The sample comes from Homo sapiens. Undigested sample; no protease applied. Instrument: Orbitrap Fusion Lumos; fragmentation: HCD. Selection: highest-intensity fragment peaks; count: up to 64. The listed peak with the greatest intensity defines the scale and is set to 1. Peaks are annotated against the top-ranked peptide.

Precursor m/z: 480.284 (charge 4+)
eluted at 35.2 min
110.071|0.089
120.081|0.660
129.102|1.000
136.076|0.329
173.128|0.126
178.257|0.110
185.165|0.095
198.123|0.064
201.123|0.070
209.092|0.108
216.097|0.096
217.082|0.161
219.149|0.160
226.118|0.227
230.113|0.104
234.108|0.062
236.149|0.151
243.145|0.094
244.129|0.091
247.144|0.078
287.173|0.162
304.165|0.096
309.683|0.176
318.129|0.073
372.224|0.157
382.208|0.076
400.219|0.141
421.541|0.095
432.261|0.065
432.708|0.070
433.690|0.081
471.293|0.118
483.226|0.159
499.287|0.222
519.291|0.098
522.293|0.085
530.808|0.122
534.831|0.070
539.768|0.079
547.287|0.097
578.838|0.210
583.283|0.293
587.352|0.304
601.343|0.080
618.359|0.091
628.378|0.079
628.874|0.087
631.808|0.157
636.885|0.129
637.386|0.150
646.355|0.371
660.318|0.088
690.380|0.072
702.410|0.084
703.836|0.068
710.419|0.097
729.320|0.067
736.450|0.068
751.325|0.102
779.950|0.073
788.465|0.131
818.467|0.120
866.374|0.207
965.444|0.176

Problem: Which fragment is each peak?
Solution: 234.108 (y2 +QS), 690.380 (y6), 818.467 (y7 +K), 530.808 (y9++ +NK), 587.352 (y10++ +L), 636.885 (y11++ +V), 710.419 (y12++ +F), 788.465 (y14++ +GV), 400.219 (b4), 499.287 (b5 +V), 646.355 (b6 +F), 216.097 (y2-H2O), 217.082 (y2-NH3), 318.129 (y3-NH3), 522.293 (y9-NH3++), 578.838 (y10-NH3++), 628.378 (y11-NH3++), 779.950 (y14-NH3++), 382.208 (b4-H2O), 372.224 (a4), 471.293 (a5), 618.359 (a6), 304.165 (internal-GVF), 432.261 (internal-KGVF), 120.081 (immonium F), 628.874 (y11-NH3++ M+1), 637.386 (y11++ M+1)

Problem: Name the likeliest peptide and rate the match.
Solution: VDKGVFVLNKKNKLTQS - 0.99